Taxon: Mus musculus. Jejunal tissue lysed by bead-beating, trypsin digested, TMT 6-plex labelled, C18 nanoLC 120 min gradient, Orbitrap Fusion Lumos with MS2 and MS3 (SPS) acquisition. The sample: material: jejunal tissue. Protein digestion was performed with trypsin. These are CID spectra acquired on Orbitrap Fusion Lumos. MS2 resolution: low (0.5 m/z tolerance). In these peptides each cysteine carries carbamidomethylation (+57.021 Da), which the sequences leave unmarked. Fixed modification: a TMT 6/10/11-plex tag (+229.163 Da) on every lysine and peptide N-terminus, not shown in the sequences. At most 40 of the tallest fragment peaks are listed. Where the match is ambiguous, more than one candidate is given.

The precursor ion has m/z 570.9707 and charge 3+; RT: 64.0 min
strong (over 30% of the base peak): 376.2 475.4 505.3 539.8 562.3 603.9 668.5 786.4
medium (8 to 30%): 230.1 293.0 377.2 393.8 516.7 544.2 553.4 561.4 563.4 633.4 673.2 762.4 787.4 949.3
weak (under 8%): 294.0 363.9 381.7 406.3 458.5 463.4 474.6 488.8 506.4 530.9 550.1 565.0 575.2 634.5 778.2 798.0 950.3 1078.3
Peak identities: 376.2 = y1, 505.3 = y2, 562.3 = y3, 633.4 = y4, 762.4 = y5, 381.7 = y5++, 463.4 = y6++, 544.2 = b3, 673.2 = b4, 786.4 = b5, 393.8 = b5++, 949.3 = b6, 475.4 = b6++, 539.8 = b7++, 603.9 = b9++, 668.5 = b10++, 530.9 = b7-H2O++, 565.0 = prec-H2O+++, 377.2 = y1 M+1, 506.4 = y2 M+1, 563.4 = y3 M+1, 634.5 = y4 M+1, 787.4 = b5 M+1, 950.3 = b6 M+1
Best hit: DAQELYEAGEK, firm, 99%
Modified residues: only the fixed ones
Chemical formula: C69[13C]8H121N15[15N]2O26
Precursor mass error: +1.5 ppm
Backbone bonds with an ion: 8 of 10
Taxon: Mus musculus